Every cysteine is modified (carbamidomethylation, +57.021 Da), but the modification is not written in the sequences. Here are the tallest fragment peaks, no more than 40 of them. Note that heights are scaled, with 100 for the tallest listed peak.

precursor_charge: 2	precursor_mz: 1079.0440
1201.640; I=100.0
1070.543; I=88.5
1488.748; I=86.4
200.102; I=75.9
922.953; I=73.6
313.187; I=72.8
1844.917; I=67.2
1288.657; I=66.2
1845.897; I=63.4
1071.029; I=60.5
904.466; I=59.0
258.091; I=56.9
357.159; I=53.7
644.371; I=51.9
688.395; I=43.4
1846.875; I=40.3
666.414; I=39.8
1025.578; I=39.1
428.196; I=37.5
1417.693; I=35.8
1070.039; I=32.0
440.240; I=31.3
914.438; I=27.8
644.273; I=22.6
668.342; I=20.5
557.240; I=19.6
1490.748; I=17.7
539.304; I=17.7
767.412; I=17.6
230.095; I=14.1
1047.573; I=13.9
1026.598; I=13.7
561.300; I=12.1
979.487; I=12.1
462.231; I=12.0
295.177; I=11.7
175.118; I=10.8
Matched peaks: y1 175.118, y3 440.240, y4 539.304, y5 668.342, y6 767.412, y7 904.466, y10 1201.640, y11 1288.657, y12 1417.693, y13 1488.748, y16 1844.917, y16²⁺ 922.953, y17²⁺ 979.487, b2 200.102, b3 313.187, y16-NH3²⁺ 914.438, b3-H2O 295.177, precursor-H2O²⁺ 1070.039, precursor-NH3²⁺ 1070.543, PC-CO internal 230.095, PC internal 258.091, PCV internal 357.159, PCVA internal 428.196, PCVAE internal 557.240
Peptide call: QALPCVAESPTVHVEVHQR, 0.99
Modifications: only the fixed ones
Monoisotopic mass: 2156.0797 Da
Mass error: -2.9 ppm
Intensity explained: 72%
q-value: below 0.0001
Protein: Pachytene checkpoint protein 2 homolog (TRIP13, Q15645)
Location: 10-28
Protein's organism: Homo sapiens
Observed mass: 2156.073 Da

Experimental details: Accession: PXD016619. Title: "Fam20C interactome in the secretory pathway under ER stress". Sample species: Homo sapiens. Experimental condition: strain: HepG2; material: cells; genotype: FLAG-tagged Fam20C overexpression; extract: anti-FLAG immunoprecipitation, in-gel digest. Enzymatic digestion was performed using trypsin. Measured on Q Exactive (HCD).